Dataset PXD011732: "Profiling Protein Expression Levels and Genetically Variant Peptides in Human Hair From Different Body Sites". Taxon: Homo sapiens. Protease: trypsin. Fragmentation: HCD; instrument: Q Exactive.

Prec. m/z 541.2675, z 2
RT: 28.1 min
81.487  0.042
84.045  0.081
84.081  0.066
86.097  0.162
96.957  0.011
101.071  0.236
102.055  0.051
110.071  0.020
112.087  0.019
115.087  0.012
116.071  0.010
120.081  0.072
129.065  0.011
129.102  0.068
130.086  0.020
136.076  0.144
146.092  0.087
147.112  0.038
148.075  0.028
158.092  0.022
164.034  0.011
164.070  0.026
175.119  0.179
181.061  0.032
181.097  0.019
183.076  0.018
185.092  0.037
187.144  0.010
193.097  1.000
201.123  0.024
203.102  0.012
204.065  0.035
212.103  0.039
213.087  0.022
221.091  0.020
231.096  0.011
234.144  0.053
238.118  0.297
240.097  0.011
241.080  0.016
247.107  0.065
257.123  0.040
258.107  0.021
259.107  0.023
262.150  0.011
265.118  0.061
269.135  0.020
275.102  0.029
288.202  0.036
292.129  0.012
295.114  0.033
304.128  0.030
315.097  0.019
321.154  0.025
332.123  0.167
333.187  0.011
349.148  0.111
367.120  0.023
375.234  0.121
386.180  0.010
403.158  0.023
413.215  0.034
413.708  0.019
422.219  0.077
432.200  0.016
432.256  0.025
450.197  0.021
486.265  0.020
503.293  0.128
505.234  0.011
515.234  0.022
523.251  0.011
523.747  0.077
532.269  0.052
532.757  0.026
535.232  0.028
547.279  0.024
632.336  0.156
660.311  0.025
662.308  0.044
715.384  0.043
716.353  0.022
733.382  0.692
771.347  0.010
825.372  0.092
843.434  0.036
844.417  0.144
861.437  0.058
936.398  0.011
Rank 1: [Carbamidomethyl]-YQTEQSLR (prob. 75%)
Labelled peaks: 84.045: E-H2O immonium | 86.097: L/I immonium | 101.071: Q immonium | 102.055: E immonium | 112.087: R-NH3 immonium | 136.076: Y immonium | 158.092: y1-NH3 | 175.119: y1 | 193.097: a1 | 201.123: SL internal | 203.102: TE-CO internal | 213.087: TE-H2O internal | 221.091: b1 | 231.096: TE internal | 240.097: EQ-H2O internal | 258.107: EQ internal | 288.202: y2 | 321.154: a2 | 332.123: b2-NH3 | 349.148: b2 | 375.234: y3 | 422.219: y7-H2O++ | 450.197: b3 | 486.265: y4-NH3 | 503.293: y4 | 532.757: parent-NH3++ | 632.336: y5 | 716.353: y6-NH3 | 733.382: y6 | 843.434: y7-H2O | 844.417: y7-NH3 | 861.437: y7